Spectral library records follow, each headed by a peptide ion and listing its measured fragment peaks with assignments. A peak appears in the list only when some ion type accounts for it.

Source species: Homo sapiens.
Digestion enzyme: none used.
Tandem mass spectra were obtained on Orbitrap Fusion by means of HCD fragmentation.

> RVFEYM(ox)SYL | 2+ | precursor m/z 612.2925
* 86.096 -> 28 <immonium L/I>,
* 120.080 -> 12 <immonium F>,
* 132.102 -> 15 <y1>,
* 136.075 -> 100 <immonium Y>,
* 223.108 -> 14 <internal SY-CO>,
* 251.102 -> 6 <internal SY>,
* 295.165 -> 15 <y2>,
* 311.106 -> 8 <internal YM(ox)>,
* 382.197 -> 5 <y3>,
* 403.245 -> 13 <b3>,
* 421.697 -> 8 <b6^2+>,
* 456.207 -> 15 <b7-H2O^2+>,
* 465.212 -> 4 <b7^2+>,
* 504.293 -> 11 <a4>,
* 532.288 -> 44 <b4>,
* 537.740 -> 44 <b8-H2O^2+>,
* 546.745 -> 20 <b8^2+>,
* 603.288 -> 14 <parent-H2O^2+>,
* 667.357 -> 20 <a5>,
* 695.351 -> 48 <b5>,
* 778.390 -> 8 <b6-CH4SO>,
* 842.386 -> 28 <b6>,
* 865.422 -> 6 <b7-CH4SO>,
* 901.424 -> 11 <a7>,
* 911.408 -> 33 <b7-H2O>,
* 929.418 -> 53 <b7>,
* 1092.482 -> 29 <b8>
Reliability: 99%